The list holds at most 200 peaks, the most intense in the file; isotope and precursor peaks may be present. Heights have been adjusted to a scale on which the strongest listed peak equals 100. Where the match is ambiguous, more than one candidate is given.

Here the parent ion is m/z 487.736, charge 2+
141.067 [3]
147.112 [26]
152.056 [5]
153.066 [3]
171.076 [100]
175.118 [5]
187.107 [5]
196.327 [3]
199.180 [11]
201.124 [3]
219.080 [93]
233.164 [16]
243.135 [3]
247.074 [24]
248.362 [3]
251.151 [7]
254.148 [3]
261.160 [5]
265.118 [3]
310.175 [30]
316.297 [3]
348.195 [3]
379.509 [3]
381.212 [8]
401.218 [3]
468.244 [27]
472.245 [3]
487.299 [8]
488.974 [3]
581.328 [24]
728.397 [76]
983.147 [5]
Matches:
1. DMFLSAYK | 99%
Modified residues: none | Molecular formula: C45H67N9O13S | Protein: Mediator of RNA polymerase II transcription subunit 12 (dpy-22, Q20497) | Location: 1815-1822 | Taxon: Caenorhabditis elegans
Peak identities: {"147.112": "y1", "201.124": "internal LS", "219.080": "a2", "233.164": "internal FL-CO", "247.074": "b2", "261.160": "internal FL", "310.175": "y2", "381.212": "y3", "468.244": "y4", "581.328": "y5", "728.397": "y6"}

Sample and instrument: Organism of origin: Caenorhabditis elegans. Conditions of this sample: material: whole worm lysate, RNA bait pulldown; time: gravid adult; medium: NGM plates with E. coli HB101. Proteins were proteolysed with trypsin. The instrument in this experiment was Q Exactive. Processing: isotope clusters collapsed and converted to charge 1; other peaks left as measured.